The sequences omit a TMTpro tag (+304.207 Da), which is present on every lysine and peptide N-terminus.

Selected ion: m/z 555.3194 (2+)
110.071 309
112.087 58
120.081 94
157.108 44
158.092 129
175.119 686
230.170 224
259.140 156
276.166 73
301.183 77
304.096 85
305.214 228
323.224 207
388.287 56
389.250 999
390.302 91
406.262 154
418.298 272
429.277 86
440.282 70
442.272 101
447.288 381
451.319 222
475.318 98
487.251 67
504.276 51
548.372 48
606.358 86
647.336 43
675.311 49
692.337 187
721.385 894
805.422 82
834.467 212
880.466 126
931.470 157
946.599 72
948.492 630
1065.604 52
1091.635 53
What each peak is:
ion	m/z
y1 +R	175.119
y2 +T	276.166
y3 +L	389.250
y4 +D	504.276
y6 +GM	692.337
b1 +L	418.298
b2 +G	475.318
b3 +M	606.358
b4 +D	721.385
b5 +L	834.467
y1-H2O	157.108
y1-NH3	158.092
y2-NH3	259.140
y4-NH3	487.251
y6-NH3	675.311
a1	390.302
internal GMD	304.096
imm(R-NH3)	112.087
tag ion	305.214
Candidates, best first:
1. LGMDLTR (99%)
Modifications: only the fixed ones
Intensity explained: 58%
Protein match: Oxysterol-binding protein-related protein 11 (Osbpl11, Q8CI95)
Residues: 384-390

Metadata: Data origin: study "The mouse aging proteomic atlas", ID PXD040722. Taxonomy: Mus musculus. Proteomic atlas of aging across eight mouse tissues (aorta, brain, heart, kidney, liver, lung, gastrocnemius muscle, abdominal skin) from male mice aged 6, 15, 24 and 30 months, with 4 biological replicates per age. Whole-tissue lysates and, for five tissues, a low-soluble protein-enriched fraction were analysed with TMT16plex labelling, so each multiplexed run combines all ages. The sample: strain: C57BL/6J; genotype: wild type; mixed in run: ages 6, 15, 24 and 30 months. Digested with trypsin. Data acquired on Orbitrap Fusion Lumos.